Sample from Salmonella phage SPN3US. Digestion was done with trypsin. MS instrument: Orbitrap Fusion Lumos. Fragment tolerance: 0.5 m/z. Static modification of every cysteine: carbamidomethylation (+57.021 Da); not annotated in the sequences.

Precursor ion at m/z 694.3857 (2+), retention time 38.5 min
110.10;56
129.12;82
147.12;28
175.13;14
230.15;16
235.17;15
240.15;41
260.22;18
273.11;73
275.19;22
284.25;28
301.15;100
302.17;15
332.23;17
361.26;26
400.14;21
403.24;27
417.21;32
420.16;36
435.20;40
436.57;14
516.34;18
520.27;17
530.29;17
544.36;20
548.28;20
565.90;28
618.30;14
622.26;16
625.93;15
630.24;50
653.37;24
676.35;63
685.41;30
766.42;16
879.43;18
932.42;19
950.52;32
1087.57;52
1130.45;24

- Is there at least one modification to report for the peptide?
  Modifications to report: none.

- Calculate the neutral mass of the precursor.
  1386.757 Da, where the mass equals 2 times (m/z − 1.00728).

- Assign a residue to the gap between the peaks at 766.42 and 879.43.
  The gap equals 113.01 and corresponds to leucine or isoleucine (L/I), which has a residue mass of 113.08.

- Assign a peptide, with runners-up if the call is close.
  - HYHAILHLAGQK | very strong, 99%

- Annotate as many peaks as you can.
  y1-H2O at 129.12, y1 at 147.12, a2 at 273.11, y2 at 275.19, b2 at 301.15, y3 at 332.23, y4 at 403.24, b3-H2O at 420.16, y5 at 516.34, y10²⁺ at 544.36, b5 at 622.26, y11²⁺ at 625.93, y6 at 653.37, parent-H2O²⁺ at 685.41, y7 at 766.42, y8 at 879.43, y9 at 950.52, y10 at 1087.57

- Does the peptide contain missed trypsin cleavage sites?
  No.

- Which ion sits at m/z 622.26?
  m/z 622.26 is identified as b5, representing the first 5 residues (HYHAI), charge 1+.